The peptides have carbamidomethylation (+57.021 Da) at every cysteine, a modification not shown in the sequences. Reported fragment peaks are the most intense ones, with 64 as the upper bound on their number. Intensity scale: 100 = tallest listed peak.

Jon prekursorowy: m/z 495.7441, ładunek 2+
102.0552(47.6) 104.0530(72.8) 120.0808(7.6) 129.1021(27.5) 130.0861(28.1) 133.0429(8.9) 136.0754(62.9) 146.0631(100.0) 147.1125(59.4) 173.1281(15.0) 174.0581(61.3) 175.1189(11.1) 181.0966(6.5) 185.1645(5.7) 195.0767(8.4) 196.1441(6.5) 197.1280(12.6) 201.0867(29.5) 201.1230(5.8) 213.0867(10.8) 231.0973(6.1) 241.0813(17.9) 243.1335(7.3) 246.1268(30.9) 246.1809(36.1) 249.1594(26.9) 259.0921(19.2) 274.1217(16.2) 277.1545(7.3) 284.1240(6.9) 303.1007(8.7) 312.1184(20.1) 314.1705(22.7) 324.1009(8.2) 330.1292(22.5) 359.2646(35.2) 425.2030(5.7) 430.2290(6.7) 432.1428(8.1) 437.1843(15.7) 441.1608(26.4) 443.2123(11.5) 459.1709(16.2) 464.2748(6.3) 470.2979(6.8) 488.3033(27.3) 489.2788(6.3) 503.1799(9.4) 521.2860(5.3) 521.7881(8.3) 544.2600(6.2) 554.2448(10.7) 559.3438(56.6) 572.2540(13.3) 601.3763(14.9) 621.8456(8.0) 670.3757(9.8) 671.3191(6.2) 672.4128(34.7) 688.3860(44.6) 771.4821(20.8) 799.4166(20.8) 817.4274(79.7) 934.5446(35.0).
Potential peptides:
#1 [+42.0106]-MEEAELVK - 99%
Molecular formula: C42H71N9O16S; Calculated monoisotopic mass: 989.4739 Da; Bonds covered: 7 of 7; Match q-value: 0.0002; Organism: Homo sapiens; Stretches of unproven order: none
Assignments: 102.0552 = imm E, 104.0530 = imm M, 129.1021 = y1-H2O, 130.0861 = y1-NH3, 146.0631 = a1, 147.1125 = y1, 174.0581 = b1, 201.0867 = int. EA, 231.0973 = int. EE-CO, 241.0813 = int. EE-H2O, 243.1335 = int. EL, 246.1809 = y2, 259.0921 = int. EE, 303.1007 = b2, 312.1184 = int. EEA-H2O, 314.1705 = int. AEL, 330.1292 = int. EEA, 359.2646 = y3, 432.1428 = b3, 443.2123 = int. EAEL, 459.1709 = int. EEAE, 470.2979 = y4-H2O, 488.3033 = y4, 503.1799 = b4, 559.3438 = y5, 670.3757 = y6-H2O, 688.3860 = y6, 799.4166 = y7-H2O, 817.4274 = y7
Another precursor seems to contribute: LYCIYVAIGQKR (3+, m/z 495.27): 175.1189 = y1, 277.1545 = b2, 437.1843 = b3, 601.3763 = y5, 672.4128 = y6, 771.4821 = y7, 934.5446 = y8

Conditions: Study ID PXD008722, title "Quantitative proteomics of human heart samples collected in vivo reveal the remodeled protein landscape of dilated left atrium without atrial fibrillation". Sample source (organism): Homo sapiens. Recorded for this sample: material: right atrium biopsy; clinical group: mitral valve regurgitation; fraction: 8. Protein digestion was performed with trypsin. The mass spectrometer used was Q Exactive, with HCD as the fragmentation method.